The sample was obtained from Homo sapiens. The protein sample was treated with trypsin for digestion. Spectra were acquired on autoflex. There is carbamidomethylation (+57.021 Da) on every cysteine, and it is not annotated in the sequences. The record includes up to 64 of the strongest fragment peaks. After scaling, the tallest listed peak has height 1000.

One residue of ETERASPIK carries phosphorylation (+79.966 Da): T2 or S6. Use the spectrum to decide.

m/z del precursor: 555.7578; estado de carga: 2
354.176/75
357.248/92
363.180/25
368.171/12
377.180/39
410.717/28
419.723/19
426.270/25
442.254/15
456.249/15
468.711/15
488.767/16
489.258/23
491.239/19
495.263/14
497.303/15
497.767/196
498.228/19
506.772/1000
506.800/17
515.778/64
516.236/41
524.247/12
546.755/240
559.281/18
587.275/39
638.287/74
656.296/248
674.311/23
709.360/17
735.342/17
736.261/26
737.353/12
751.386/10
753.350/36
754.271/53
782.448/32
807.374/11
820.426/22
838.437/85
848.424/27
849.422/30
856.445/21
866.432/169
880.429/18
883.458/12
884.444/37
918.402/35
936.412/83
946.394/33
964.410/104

Site assignment: S6 (ETERAS[+79.9663]PIK). There is a fit between b(4) at 516.236, b(5) at 587.275 and y(7) at 880.429 and S6, and none between b(4) at 516.236, b(5) at 587.275 and y(7) at 880.429 and T2.

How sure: secure, 99%
Marked peaks: {"357.248": "y(3)", "377.180": "b(7)-H3PO4++", "426.270": "y(4)-H3PO4", "442.254": "y(8)-H3PO4++", "491.239": "y(8)++", "497.303": "y(5)-H3PO4", "498.228": "b(4)-H2O", "506.772": "precursor-H3PO4++", "516.236": "b(4)", "524.247": "y(4)", "546.755": "precursor-H2O++", "559.281": "a(5)", "587.275": "b(5)", "656.296": "b(6)-H3PO4", "736.261": "b(6)-H2O", "751.386": "y(6)", "753.350": "b(7)-H3PO4", "754.271": "b(6)", "782.448": "y(7)-H3PO4", "866.432": "b(8)-H3PO4", "880.429": "y(7)", "936.412": "a(8)", "946.394": "b(8)-H2O", "964.410": "b(8)"}